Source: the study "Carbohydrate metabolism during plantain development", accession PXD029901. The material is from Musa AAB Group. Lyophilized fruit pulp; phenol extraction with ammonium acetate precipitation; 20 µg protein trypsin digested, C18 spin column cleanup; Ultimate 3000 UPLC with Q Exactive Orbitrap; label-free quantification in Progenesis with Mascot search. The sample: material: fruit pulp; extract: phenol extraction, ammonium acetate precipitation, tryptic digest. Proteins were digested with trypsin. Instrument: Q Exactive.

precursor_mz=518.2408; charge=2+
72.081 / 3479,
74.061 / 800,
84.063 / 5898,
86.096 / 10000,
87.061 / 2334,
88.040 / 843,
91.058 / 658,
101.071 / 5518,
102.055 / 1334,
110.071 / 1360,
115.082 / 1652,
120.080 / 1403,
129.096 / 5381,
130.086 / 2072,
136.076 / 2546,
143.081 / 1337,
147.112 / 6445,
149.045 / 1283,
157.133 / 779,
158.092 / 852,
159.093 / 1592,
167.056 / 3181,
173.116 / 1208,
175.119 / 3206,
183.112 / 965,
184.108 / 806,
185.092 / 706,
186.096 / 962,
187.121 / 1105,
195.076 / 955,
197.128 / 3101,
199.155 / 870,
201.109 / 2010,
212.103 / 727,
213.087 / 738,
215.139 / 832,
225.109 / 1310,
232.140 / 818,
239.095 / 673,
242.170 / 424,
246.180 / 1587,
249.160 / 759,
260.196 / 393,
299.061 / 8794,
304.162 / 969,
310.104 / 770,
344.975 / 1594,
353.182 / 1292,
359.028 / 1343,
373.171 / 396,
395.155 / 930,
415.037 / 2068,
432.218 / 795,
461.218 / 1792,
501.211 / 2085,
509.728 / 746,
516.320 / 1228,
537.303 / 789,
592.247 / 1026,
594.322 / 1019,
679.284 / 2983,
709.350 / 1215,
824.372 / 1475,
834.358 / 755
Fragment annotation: y1 at 147.112; y2 at 246.180; y5 at 537.303; y6 at 594.322; y7 at 709.350; y8 at 824.372; y9(2+) at 461.218; b2 at 212.103; y1-17 at 130.086; b2-17 at 195.076; b3-17 at 310.104; a2 at 184.108; precursor-17(2+) at 509.728; imm(V) at 72.081; imm(D) at 88.040; imm(F) at 120.080
Possible peptides:
1) NPDDGGSFVK: 99%
Monoisotopic mass: 1034.4669 Da; Precursor mass error: +0.2 ppm; Observed mass: 1034.467 Da